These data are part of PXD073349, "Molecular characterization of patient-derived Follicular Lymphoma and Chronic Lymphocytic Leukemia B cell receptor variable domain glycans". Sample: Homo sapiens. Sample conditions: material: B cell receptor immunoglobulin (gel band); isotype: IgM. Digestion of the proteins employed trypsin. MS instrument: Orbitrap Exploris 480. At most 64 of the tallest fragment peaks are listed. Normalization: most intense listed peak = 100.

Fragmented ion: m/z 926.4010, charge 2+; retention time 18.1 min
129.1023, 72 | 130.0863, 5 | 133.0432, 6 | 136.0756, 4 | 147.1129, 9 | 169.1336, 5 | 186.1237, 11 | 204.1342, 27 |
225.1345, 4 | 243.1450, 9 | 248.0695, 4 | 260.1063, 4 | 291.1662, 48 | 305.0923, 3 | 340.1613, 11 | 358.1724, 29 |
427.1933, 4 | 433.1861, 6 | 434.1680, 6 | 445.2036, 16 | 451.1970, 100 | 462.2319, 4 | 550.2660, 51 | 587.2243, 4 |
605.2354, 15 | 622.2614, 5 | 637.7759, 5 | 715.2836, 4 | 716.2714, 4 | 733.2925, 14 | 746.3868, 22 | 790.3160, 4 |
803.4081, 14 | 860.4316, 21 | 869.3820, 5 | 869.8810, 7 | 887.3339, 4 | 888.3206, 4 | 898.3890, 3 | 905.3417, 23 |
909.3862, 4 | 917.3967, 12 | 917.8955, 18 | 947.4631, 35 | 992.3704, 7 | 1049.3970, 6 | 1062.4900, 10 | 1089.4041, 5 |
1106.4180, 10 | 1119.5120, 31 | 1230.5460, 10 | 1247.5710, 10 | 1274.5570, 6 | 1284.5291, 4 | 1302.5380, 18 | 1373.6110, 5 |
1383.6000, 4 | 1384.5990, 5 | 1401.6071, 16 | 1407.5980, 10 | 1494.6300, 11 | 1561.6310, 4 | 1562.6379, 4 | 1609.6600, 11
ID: GGKDSC(+57.02)QGDSGGPVVC(+57.02)SGK (99%)
Mods: carbamidomethylation on C6 and carbamidomethylation on C16 | Molecular formula: C71H118N24O30S2 | Calculated monoisotopic mass: 1850.7887 Da | Mass error: -0.7 ppm | Intensity explained: 95% | Source protein: Serine protease 1 (PRSS1, P00760) | Position in protein: 191-209 | Species: Bos taurus
Interpreted peaks:
mz,ion
129.1023,y1-H2O
130.0863,y1-NH3
133.0432,Imm-C(cam)
147.1129,y1
186.1237,y2-H2O
204.1342,y2
225.1345,b3-H2O
243.1450,b3
248.0695,internal-SC(+57.02)
260.1063,internal-VC(+57.02)
291.1662,y3
305.0923,internal-C(+57.02)SG
340.1613,b4-H2O
358.1724,b4
427.1933,b5-H2O
433.1861,y4-H2O
434.1680,y4-NH3
445.2036,b5
451.1970,y4
550.2660,y5
587.2243,b6-H2O
605.2354,b6
715.2836,b7-H2O
716.2714,b7-NH3
733.2925,b7
746.3868,y7
790.3160,b8
803.4081,y8
860.4316,y9
869.3820,y17²⁺
869.8810,y17²⁺ isotope
887.3339,b9-H2O
888.3206,b9-NH3
905.3417,b9
917.3967,prec-H2O²⁺
917.8955,prec-NH3²⁺
947.4631,y10
992.3704,b10
1049.3970,b11
1062.4900,y11
1106.4180,b12
1119.5120,y12
1230.5460,y13-NH3
1247.5710,y13
1284.5291,b14-H2O
1302.5380,b14
1373.6110,a15
1383.6000,b15-H2O
1384.5990,b15-H2O isotope
1401.6071,b15
1407.5980,y14
1494.6300,y15
1561.6310,b16
1562.6379,b16 isotope
1609.6600,y16